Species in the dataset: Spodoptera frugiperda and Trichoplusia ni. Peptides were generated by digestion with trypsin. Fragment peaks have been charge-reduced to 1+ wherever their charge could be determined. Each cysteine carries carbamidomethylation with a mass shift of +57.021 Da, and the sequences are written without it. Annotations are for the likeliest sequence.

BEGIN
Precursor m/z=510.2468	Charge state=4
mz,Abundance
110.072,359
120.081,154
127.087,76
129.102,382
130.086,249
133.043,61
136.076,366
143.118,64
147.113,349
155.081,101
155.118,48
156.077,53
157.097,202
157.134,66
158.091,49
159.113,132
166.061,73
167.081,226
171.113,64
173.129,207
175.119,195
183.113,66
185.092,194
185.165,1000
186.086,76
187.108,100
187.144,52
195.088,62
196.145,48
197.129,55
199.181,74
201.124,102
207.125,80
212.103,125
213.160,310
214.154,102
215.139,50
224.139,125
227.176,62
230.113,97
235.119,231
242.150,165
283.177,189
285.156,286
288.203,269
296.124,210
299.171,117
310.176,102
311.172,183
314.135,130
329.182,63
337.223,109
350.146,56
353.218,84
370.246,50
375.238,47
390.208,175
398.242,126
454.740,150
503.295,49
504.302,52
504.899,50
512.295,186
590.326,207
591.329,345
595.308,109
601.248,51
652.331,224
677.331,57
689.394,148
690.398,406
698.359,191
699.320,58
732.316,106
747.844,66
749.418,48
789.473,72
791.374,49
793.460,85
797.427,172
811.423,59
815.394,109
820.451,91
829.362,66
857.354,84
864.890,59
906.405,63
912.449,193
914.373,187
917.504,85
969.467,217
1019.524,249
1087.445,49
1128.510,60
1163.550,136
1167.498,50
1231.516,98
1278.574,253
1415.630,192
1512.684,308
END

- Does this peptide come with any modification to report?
  Yes. The peptide carries the following: deamidation on N8.

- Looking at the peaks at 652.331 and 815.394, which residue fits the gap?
  The gap amounts to 163.063; the matching residue is tyrosine (Y) at residue mass 163.063.

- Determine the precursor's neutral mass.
  A neutral mass of 2036.958 Da follows from (m/z − 1.00728) × 4.

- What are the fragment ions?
  - 147.113: y(1)+ +K
- 310.176: y(2)+ +Y
- 595.308: y(5)+ +PST
- 652.331: y(6)+ +G
- 815.394: y(7)+ +Y
- 912.449: y(8)+ +P
- 969.467: y(9)+ +G
- 1163.550: y(11)+ +GH
- 1278.574: y(12)+ +N[Deamidated]
- 1415.630: y(13)+ +H
- 1512.684: y(14)+ +P
- 504.899: y(14)+++
- 213.160: b(2)+ +VL
- 129.102: y(1)-H2O+
- 130.086: y(1)-NH3+
- 699.320: y(13)-H2O++
- 747.844: y(14)-H2O++
- 185.165: a(2)+
- 296.124: int PSE-H2O
- 314.135: int PSE
- 350.146: int PHN[Deamidated]
- 601.248: int PHN[Deamidated]GHG
- 110.072: imm(H)
- 136.076: imm(Y)

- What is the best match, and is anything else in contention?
  VLPSEPHN[Deamidated]GHGPYGPSTYK (highly likely, 95%)